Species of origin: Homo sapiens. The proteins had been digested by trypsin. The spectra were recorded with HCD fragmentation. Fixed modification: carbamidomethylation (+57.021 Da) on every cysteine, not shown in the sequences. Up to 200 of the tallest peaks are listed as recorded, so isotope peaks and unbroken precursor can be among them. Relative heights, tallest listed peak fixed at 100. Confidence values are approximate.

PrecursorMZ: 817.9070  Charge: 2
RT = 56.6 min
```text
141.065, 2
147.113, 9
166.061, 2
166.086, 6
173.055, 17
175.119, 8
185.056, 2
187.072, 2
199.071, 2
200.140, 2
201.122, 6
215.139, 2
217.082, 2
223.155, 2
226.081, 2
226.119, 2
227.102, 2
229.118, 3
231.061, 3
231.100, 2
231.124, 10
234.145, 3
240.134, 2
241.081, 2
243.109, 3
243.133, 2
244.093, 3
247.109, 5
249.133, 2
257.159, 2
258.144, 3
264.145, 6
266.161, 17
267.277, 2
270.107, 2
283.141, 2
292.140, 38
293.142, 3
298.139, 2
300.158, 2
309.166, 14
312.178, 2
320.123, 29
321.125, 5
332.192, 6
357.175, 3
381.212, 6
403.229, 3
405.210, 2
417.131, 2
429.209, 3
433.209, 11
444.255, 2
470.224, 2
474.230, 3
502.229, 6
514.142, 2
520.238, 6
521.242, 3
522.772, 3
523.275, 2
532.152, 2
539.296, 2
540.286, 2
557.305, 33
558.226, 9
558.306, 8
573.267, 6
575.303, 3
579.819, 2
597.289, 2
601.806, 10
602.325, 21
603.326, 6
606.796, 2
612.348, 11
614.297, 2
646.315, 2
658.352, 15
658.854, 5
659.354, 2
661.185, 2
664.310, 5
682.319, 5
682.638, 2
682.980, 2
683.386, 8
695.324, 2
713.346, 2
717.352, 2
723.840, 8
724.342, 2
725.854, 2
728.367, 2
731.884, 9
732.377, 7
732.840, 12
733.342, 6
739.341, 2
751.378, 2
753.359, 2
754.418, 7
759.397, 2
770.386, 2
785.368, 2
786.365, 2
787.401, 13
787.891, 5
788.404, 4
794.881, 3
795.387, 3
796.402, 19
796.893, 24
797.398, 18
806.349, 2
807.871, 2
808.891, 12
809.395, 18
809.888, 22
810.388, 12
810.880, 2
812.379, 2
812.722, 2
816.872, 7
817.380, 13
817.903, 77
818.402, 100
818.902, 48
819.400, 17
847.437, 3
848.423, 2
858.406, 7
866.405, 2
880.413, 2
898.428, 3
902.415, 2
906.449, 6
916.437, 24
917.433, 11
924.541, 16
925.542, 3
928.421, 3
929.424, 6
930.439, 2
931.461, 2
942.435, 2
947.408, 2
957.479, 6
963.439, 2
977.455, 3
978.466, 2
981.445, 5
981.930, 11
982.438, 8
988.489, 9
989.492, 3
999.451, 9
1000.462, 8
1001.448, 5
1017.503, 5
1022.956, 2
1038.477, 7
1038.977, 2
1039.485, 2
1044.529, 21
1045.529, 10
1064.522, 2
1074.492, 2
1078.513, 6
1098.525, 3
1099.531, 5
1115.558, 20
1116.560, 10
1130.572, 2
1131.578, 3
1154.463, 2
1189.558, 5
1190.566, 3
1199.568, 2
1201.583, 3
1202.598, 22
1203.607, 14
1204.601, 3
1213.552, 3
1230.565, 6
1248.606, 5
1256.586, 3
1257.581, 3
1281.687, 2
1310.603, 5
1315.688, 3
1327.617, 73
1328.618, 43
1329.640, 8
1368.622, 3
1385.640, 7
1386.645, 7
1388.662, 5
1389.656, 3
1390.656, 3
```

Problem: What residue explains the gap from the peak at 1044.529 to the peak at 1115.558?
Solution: The step is 71.029; alanine (A) has residue mass 71.037 and matches it.

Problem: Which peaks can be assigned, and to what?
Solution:
147.11 y1 +K
332.19 y3 +GQ
403.23 y4 +A
557.31 y6 +PG
658.35 y7 +T
787.40 y8 +E
916.44 y9 +E
1044.53 y10 +K
522.77 y10++
1115.56 y11 +A
1202.60 y12 +S
601.81 y12++
1315.69 y13 +L
731.88 y14++ +F
173.06 b1 +[Carbamyl]-E
320.12 b2 +F
433.21 b3 +L
520.24 b4 +S
848.42 b7 +AKE
977.46 b8 +E
1078.51 b9 +T
257.16 y2-H2O
258.14 y2-NH3
540.29 y6-NH3
898.43 y9-H2O
502.23 b4-H2O
573.27 b5-H2O
405.21 a3
808.89 precursor-H2O++
809.40 precursor-NH3++
817.90 precursor++
226.12 int. PGA
283.14 int. PGAG
321.13 b2 iso1
521.24 b4 iso1
523.28 y10++ iso1
558.31 y6 iso1
659.35 y7 iso1
788.40 y8 iso1
818.40 precursor++ iso1
818.90 precursor++ iso2
819.40 precursor++ iso3
917.43 y9 iso1
978.47 b8 iso1
1045.53 y10 iso1
1116.56 y11 iso1
1203.61 y12 iso1
1204.60 y12 iso2

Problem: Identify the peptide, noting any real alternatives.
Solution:
#1 [Carbamyl]-EFLSAKEETPGAGQK - almost certain

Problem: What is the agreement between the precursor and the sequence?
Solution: Referenced to the computed m/z of 817.9047, the error is +2.9 ppm.